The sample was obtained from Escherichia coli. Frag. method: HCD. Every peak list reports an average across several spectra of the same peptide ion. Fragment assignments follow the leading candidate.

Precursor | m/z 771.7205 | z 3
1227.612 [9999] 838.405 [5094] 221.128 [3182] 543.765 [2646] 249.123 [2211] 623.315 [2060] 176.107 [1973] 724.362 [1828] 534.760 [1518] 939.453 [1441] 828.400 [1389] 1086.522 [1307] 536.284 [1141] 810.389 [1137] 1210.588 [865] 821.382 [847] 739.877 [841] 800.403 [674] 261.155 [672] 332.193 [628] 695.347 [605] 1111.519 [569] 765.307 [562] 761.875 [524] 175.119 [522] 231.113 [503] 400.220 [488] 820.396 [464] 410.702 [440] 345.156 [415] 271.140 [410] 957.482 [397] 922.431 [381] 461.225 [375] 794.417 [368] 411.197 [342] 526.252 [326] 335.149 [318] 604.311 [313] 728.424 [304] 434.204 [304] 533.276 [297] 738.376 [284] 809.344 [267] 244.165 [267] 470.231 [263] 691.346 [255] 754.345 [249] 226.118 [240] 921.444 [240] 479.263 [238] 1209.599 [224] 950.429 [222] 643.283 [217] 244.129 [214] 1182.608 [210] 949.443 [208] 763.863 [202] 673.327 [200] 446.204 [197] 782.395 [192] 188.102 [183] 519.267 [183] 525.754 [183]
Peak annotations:
261.155,y2 +NK
332.193,y3 +A
479.263,y4 +F
536.284,y5 +G
623.315,y6 +S
724.362,y7 +T
838.405,y8 +N
939.453,y9 +T
470.231,y9²⁺
1086.522,y10 +F
543.765,y10²⁺
673.327,b6
738.376,b13²⁺
244.129,y2-NH3
820.396,y8-H2O
821.382,y8-NH3
410.702,y8-H2O²⁺
411.197,y8-NH3²⁺
921.444,y9-H2O
922.431,y9-NH3
461.225,y9-H2O²⁺
534.760,y10-H2O²⁺
221.128,FT-CO internal
231.113,FT-H2O internal
249.123,FT internal
Possible identities:
1. ETRNATPITN(+0.98)KFTNTSGFANK [moderate]
2. ETRN(+0.98)ATPITNKFTNTSGFANK [very weak]
Source protein: Outer membrane porin F (ompF, P02931)
Position in protein: 255-275
Species: Escherichia coli